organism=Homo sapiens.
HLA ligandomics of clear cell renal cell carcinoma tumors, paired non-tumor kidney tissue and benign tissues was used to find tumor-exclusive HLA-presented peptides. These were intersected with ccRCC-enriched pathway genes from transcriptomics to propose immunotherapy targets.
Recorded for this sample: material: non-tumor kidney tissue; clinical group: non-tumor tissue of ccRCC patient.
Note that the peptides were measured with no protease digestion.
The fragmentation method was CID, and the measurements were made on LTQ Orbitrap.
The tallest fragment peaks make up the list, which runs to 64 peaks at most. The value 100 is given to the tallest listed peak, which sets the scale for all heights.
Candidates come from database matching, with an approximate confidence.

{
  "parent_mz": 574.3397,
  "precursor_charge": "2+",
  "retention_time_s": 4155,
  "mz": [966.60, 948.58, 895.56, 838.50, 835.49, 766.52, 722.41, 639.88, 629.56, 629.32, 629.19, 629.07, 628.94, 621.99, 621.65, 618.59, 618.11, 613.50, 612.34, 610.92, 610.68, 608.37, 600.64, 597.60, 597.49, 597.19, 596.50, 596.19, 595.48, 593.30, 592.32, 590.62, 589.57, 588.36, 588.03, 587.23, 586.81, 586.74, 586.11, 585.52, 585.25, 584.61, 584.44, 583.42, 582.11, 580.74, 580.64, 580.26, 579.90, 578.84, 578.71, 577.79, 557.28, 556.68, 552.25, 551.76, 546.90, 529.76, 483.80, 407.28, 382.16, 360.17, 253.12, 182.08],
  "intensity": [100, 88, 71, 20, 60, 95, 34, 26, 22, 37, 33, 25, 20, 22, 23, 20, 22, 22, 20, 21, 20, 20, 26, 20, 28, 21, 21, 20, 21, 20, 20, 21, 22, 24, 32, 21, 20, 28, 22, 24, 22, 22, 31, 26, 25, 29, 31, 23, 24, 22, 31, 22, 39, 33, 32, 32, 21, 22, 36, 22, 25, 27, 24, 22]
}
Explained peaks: 182.08 y1; 253.12 y2; 382.16 y3; 722.41 y6; 835.49 y7; 948.58 y8; 766.52 b7; 895.56 b8; 966.60 b9; 483.80 b9++
Best candidate: AQILKVIEAY
Confidence: 0.99
Molecular formula: C54H90N12O15
Mass error: -0.0 ppm
Share of listed intensity explained: 30%
Backbone bonds with an ion: 6 of 9
Measured neutral mass: 1146.665 Da
Order not shown by the fragments: A1-Q2, K5-I7